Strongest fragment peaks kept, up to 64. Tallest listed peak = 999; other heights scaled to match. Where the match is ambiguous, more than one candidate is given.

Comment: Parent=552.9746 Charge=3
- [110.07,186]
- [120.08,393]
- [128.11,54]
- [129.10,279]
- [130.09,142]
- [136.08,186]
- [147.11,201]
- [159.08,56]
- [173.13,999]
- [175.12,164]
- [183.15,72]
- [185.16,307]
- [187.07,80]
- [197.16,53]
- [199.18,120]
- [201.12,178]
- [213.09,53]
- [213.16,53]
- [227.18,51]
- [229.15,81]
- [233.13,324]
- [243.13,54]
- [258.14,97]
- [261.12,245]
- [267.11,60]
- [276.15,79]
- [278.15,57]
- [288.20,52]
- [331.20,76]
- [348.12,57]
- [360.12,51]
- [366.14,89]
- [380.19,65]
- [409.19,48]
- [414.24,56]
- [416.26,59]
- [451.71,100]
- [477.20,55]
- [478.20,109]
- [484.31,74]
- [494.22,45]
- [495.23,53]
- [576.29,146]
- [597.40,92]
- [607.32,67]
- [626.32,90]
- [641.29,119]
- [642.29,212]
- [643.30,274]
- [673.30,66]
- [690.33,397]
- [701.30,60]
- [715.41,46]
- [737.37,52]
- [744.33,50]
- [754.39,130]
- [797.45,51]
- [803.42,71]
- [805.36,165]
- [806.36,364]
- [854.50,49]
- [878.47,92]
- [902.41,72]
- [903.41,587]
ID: KIELLEQLNC(cam)QIR - high, 90%
Calculated mass: 1655.9029 Da | Error: -0.5 ppm | Share of listed intensity explained: 13% | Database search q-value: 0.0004 | Order taken from the database: K1-L4, E6-Q7
Matched peaks: 175.12 y1, 288.20 y2, 416.26 y3, 484.31 b4, 576.29 y4, 597.40 b5, 673.30 y5-NH3, 690.33 y5, 803.42 y6, 854.50 b7

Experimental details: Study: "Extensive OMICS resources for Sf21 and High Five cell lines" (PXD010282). Organisms in this study: Spodoptera frugiperda and Trichoplusia ni. Conditions of this sample: strain: Sf21; material: cells; extract: tryptic peptides, high pH reversed-phase prefractionated; method: MaxQuant Andromeda peak list, HCD FTMS. The peptides come from proteins digested with trypsin. Fragment peaks have been charge-reduced to 1+ wherever their charge could be determined.